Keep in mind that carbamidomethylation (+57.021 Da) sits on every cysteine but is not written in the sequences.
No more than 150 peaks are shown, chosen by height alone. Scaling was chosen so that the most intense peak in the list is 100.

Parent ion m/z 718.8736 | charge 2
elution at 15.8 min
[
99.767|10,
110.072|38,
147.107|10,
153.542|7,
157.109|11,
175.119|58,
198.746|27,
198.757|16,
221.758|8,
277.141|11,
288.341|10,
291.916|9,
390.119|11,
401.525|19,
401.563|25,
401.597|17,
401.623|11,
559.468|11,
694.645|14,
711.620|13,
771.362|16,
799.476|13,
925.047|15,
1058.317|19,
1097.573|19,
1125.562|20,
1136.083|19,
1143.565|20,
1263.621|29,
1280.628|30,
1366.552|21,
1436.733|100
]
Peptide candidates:
#1 RHESSTVTQVHR (90%)
Monoisotopic mass: 1435.7280 Da | Cleavages seen: 4 of 11 | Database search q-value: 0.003 | Taxon: Schistosoma mansoni | Observed mass: 1435.733 Da
Fragment assignments: imm. H (110.07) | y1-H2O (157.11) | y1 (175.12) | b2-NH3 (277.14) | a10 (1097.57) | b10 (1125.56) | y10 (1143.57) | y11-NH3 (1263.62) | y11 (1280.63) | prec (1436.73)

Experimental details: Sample from Schistosoma mansoni. Recorded for this sample: material: esophageal fragment; time: adult, 45 days after mouse infection. Digestion was done with trypsin.